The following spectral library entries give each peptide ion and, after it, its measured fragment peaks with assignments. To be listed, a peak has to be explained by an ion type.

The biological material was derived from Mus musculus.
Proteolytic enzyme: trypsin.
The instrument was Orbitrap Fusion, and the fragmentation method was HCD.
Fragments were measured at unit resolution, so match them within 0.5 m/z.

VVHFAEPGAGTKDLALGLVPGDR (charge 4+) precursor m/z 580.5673
157.3: 11 y1-H2O
175.3: 17 y1
222.9: 34 y4++
308.3: 7 a3
336.4: 10 b3
347.3: 8 y3
427.4: 7 y4-NH3
444.4: 100 y4
445.3: 25 y4 iso1
483.4: 8 b4
543.4: 14 y5
683.4: 33 b6
684.5: 13 b6 iso1
713.5: 11 y7
747.6: 23 b15++
832.7: 25 b17++
889.2: 11 b18++
1066.6: 4 b11
1194.7: 1 b12
1195.8: 1 b12 iso1
Probability: 99%

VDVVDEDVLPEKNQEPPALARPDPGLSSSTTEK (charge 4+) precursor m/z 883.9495
129.1: 10 y1-H2O
147.1: 7 y1
187.0: 9 a2
215.1: 21 b2
286.2: 5 a3
314.2: 34 b3
413.2: 10 b4
460.2: 10 y4-H2O
565.3: 5 y5
608.9: 45 y18+++
657.3: 6 b6
772.5: 18 b7 or b21+++
850.8: 87 y24+++
864.2: 25 y17++
888.2: 36 y25+++
912.7: 100 y18++
921.5: 20 y26+++
959.8: 30 y27+++
977.2: 14 y19++
1002.7: 24 y28+++
1006.6: 36 y10
1040.9: 65 y20++ or y29+++
1074.2: 76 y30+++
1145.7: 23 y32+++
1275.3: 22 y24++
Probability: 99%

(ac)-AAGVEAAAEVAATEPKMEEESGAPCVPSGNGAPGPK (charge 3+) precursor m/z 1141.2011
129.1: 7 y1-H2O
226.2: 9 y2-H2O
242.2: 29 b3
244.2: 7 y2
313.2: 9 a4
341.2: 32 b4
398.2: 45 y4
399.2: 12 y4 iso1
441.4: 17 y10++
470.2: 31 b5
471.2: 9 b5 iso1
526.3: 7 y6
541.3: 46 b6
542.2: 16 b6 iso1
591.1: 33 y13++
612.3: 53 b7
613.3: 20 b7 iso1
683.3: 36 b8
684.3: 18 b8 iso1
697.4: 6 y8
698.5: 7 y16++
784.4: 10 y9
812.4: 31 b9
813.4: 14 b9 iso1
881.5: 100 y10
882.5: 50 y10 iso1
911.5: 31 b10
912.5: 15 b10 iso1
982.5: 20 b11
1053.5: 8 b12
1070.3: 23 y22++
1083.4: 8 y12
1180.6: 96 y13
1181.6: 75 y13 iso1
1256.4: 15 y26++
1305.9: 7 y27++
1308.7: 7 y15
1309.6: 7 y15 iso1
Probability: 99%